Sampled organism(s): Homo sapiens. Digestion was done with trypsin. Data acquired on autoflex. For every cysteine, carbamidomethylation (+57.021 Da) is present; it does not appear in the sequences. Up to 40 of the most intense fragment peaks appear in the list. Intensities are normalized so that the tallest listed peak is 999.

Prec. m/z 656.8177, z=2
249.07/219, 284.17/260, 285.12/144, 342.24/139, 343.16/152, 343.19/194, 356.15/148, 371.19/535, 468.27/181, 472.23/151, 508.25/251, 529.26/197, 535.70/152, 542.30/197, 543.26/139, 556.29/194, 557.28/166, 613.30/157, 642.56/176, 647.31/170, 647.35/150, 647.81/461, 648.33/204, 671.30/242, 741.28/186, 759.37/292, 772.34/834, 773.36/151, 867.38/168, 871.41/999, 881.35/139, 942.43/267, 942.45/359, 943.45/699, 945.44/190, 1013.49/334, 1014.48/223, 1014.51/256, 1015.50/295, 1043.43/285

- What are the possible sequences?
  EAVAAVTEEEHK (confidence 0.99)

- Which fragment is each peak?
  - y2, 284.17
- y5, 671.30
- y6, 772.34
- y7, 871.41
- y8, 942.45
- y9, 1013.49
- b4, 371.19
- precursor-H2O^2, 647.81

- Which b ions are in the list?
  b4.